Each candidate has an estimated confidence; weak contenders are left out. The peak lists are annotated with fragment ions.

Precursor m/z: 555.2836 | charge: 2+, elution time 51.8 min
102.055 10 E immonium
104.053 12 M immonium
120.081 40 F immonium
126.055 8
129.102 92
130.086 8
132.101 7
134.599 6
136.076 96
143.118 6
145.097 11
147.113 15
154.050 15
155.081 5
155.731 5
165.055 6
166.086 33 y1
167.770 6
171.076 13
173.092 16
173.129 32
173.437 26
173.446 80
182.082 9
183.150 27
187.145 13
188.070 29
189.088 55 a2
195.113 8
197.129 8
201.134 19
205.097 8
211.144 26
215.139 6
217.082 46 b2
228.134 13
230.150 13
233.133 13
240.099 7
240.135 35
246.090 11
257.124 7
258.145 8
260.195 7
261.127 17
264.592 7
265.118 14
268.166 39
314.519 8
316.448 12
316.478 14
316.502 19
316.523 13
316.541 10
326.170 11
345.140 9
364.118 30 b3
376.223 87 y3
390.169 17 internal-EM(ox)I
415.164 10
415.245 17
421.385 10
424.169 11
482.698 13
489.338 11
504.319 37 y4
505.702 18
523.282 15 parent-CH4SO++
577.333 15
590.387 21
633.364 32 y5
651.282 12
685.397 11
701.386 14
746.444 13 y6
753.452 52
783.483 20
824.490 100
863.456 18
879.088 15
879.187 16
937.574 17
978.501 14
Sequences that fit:
  SEM(ox)IEKPLF	99%
Modifications: oxidation on M3
Share of listed intensity explained: 25%
Cleavages seen: 6 of 8
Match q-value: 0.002
From protein: Zinc finger protein 106 (ZNF106, Q9H2Y7)
Protein positions: 372-380
Species: Homo sapiens
Measured neutral mass: 1108.553 Da
Residues the ladder does not order: S1-E2, P7-L8

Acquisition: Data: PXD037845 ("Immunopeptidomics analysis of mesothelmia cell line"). Sampled organism(s): Homo sapiens. The peptides were analyzed without enzymatic digestion. The peptides were measured on Orbitrap Fusion.